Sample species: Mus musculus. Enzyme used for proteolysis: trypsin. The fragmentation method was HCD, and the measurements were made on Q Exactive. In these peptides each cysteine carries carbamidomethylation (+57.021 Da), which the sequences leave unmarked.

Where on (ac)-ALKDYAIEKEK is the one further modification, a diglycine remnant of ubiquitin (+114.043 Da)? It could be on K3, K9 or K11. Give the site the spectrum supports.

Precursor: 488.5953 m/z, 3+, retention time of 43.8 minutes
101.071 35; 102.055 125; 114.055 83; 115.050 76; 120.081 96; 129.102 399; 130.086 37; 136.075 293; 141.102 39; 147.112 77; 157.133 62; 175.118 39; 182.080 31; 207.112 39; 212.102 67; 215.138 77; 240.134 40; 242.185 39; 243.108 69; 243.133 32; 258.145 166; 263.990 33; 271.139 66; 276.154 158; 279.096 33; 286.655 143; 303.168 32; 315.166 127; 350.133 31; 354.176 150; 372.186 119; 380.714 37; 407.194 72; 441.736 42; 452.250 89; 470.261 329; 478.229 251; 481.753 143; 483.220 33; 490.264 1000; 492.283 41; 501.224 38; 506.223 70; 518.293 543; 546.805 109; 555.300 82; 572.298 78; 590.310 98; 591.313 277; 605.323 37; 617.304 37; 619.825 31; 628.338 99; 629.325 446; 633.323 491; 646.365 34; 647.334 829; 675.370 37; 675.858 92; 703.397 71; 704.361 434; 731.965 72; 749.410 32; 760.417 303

Site assignment: K9 ((ac)-ALKDYAIEK(gg)EK). Supporting ion data: y1 at 147.112 and y2 at 276.154. Fit: K9, not K11. When tested against y3 at 518.293, b5 at 633.323 and y4 at 647.334, the placement at K9 holds and the placement at K3 does not.

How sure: 99%
Ions assigned:
102.055  E immonium
114.055  b1
129.102  y1-H2O
130.086  y1-NH3
136.075  Y immonium
147.112  y1
215.138  int. IE-CO
242.185  int. LK
243.133  int. IE
258.145  y2-H2O
276.154  y2
279.096  int. DY
315.166  y4-H2O(2+)
350.133  int. DYA
354.176  int. EK(gg)-H2O
372.186  int. EK(gg)
380.714  y5(2+)
407.194  int. KDY
452.250  b4-H2O
470.261  b4
478.229  int. KDYA
518.293  y3
629.325  y4-H2O
633.323  b5
647.334  y4
675.858  y10(2+)
704.361  b6
760.417  y5